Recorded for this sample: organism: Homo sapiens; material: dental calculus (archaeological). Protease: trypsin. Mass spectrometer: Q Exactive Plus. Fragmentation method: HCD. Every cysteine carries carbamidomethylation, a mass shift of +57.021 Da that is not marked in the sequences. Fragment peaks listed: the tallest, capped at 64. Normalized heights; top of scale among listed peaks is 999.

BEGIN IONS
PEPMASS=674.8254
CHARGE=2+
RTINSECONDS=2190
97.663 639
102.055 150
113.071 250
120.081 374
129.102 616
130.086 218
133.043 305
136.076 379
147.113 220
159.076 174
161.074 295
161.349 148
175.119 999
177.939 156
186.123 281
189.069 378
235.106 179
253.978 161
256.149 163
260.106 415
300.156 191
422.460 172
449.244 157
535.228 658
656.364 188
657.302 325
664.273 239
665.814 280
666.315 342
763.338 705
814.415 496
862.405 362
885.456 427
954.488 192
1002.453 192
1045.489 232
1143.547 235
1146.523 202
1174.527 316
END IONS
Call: GMAARVVEACER [confident, 99%]
Modified residues: only the fixed ones
Molecular formula: C53H93N19O18S2
Calculated mass: 1347.6387 Da
Explained intensity: 57%
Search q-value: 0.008
Observed mass: 1347.636 Da
Residues whose order the peaks leave open: G1-M2, A4-R5
Marked peaks:
175.119  y(1)
763.338  y(6)
535.228  y(4)
814.415  b(8)
885.456  b(9)
260.106  b(3)
189.069  b(2)
862.405  y(7)
666.315  p-NH3^2
1174.527  b(11)
133.043  imm C(cam)
161.074  a(2)
665.814  p-H2O^2
664.273  y(5)
1143.547  y(10)-NH3
1045.489  b(10)
300.156  VEA internal
102.055  imm E